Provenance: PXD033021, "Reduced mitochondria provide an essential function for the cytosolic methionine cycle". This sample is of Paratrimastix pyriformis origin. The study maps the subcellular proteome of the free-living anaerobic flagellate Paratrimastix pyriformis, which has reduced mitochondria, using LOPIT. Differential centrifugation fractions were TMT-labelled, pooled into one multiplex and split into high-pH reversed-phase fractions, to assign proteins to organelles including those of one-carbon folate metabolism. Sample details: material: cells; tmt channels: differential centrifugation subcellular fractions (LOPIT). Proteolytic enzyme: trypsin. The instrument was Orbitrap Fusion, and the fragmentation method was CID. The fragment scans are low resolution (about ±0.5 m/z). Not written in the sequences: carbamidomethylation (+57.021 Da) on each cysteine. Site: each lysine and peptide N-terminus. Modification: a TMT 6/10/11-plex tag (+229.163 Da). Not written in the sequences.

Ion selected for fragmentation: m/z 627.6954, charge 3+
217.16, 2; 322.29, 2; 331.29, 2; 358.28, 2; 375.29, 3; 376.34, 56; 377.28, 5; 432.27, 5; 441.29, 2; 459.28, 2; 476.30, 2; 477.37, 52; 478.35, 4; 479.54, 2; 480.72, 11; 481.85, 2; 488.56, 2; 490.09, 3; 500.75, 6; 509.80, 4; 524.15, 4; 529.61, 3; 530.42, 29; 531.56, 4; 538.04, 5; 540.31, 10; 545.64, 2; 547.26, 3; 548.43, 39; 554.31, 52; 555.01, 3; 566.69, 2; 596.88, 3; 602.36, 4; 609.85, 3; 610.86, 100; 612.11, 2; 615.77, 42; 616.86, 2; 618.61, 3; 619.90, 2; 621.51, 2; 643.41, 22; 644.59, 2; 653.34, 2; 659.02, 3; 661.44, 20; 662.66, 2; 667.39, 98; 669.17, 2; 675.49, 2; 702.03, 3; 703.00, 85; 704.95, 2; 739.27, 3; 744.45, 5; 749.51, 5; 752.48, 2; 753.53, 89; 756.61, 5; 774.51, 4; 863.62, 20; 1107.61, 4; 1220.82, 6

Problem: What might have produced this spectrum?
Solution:
1. YMPQNPFLIATK (confident)

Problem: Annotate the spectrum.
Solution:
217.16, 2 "?"; 322.29, 2 "?"; 331.29, 2 "?"; 358.28, 2 "y1-H2O+"; 375.29, 3 "?"; 376.34, 56 "y1+"; 377.28, 5 "y1+ isotope"; 432.27, 5 "?"; 441.29, 2 "?"; 459.28, 2 "?"; 476.30, 2 "?"; 477.37, 52 "y2+"; 478.35, 4 "y2+ isotope"; 479.54, 2 "?"; 480.72, 11 "b6++"; 481.85, 2 "?"; 488.56, 2 "?"; 490.09, 3 "?"; 500.75, 6 "?"; 509.80, 4 "y7++"; 524.15, 4 "b2+"; 529.61, 3 "?"; 530.42, 29 "y3-H2O+"; 531.56, 4 "y3-H2O+ isotope"; 538.04, 5 "?"; 540.31, 10 "?"; 545.64, 2 "?"; 547.26, 3 "?"; 548.43, 39 "y3+"; 554.31, 52 "b7++"; 555.01, 3 "?"; 566.69, 2 "?"; 596.88, 3 "?"; 602.36, 4 "?"; 609.85, 3 "?"; 610.86, 100 "b8++"; 612.11, 2 "?"; 615.77, 42 "?"; 616.86, 2 "?"; 618.61, 3 "?"; 619.90, 2 "?"; 621.51, 2 "b3+"; 643.41, 22 "y4-H2O+"; 644.59, 2 "y4-H2O+ isotope"; 653.34, 2 "?"; 659.02, 3 "?"; 661.44, 20 "y4+"; 662.66, 2 "?"; 667.39, 98 "b9++"; 669.17, 2 "?"; 675.49, 2 "?"; 702.03, 3 "?"; 703.00, 85 "b10++"; 704.95, 2 "?"; 739.27, 3 "?"; 744.45, 5 "?"; 749.51, 5 "b4+"; 752.48, 2 "?"; 753.53, 89 "b11++"; 756.61, 5 "y5-H2O+"; 774.51, 4 "y5+"; 863.62, 20 "b5+"; 1107.61, 4 "b7+"; 1220.82, 6 "b8+"

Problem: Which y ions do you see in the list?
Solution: y1, y2, y3, y4, y5 and y7.

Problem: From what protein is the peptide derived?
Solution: Histone-binding protein RBBP4 (PAPYR_5072, A0ABQ8UKR5), residues 496 to 507.